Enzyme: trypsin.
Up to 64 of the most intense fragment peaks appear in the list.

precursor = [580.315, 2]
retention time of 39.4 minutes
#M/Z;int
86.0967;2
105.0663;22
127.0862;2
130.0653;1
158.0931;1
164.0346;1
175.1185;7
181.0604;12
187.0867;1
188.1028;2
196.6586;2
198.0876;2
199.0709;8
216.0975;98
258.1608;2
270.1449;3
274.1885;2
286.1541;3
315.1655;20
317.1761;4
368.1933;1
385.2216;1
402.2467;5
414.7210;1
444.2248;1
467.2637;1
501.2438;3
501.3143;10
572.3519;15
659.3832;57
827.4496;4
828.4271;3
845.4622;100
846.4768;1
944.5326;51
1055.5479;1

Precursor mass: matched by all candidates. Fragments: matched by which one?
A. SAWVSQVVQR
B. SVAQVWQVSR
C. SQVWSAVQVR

Candidate C: SQVWSAVQVR.

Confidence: 99%
Fragment annotation:
ion	m/z
y1-NH3	158.0931
y1	175.1185
a2	188.1028
b2-H2O	198.0876
b2-NH3	199.0709
b2	216.0975
internal VW-CO	258.1608
y2	274.1885
internal VW	286.1541
b3	315.1655
y3-NH3	385.2216
y3	402.2467
y7-NH3^2	414.7210
internal VWSA	444.2248
b4	501.2438
y4	501.3143
y5	572.3519
y6	659.3832
y7-H2O	827.4496
y7-NH3	828.4271
y7	845.4622
y8	944.5326